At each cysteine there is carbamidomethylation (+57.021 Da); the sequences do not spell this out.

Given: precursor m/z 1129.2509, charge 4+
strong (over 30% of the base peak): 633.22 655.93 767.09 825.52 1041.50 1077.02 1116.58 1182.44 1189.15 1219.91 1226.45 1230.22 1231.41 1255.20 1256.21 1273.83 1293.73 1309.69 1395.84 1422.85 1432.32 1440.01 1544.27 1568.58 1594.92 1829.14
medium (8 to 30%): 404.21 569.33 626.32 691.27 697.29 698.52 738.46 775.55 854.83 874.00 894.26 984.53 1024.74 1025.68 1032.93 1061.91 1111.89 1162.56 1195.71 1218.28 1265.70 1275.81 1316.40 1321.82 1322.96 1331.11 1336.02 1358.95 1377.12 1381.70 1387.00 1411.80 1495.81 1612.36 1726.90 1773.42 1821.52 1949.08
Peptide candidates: {"ATK(+8)DESDNDQNNANQANNQAQNNQNQQQANQNQQQQQQR(+10)": "90%"}
Modifications: a heavy SILAC label on K3 and a heavy SILAC label on R39
Chemical formula: C158[13C]12H271N63[15N]6O76
Calculated mass: 4512.9687 Da
Precursor error: +1.3 ppm
Share of listed intensity explained: 17%
Organism: Staphylococcus aureus
Measured neutral mass: 4512.974 Da
Peaks accounted for: 569.33 y_4, 697.29 y_5, 825.52 y_6, 984.53 b_9, 1182.44 y_19++, 1195.71 y_9, 1226.45 b_11, 1309.69 y_10, 1395.84 y_23++, 1411.80 b_13, 1440.01 b_26++

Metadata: The sample was sourced from Staphylococcus aureus subsp. aureus str. Newman. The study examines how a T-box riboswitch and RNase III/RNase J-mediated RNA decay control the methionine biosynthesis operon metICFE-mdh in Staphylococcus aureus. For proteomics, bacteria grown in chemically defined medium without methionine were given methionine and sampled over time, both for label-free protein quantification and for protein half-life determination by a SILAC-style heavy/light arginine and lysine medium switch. Proteolysis was carried out with trypsin. Precursors were fragmented using CID. Fragment m/z values are accurate only to about 0.5.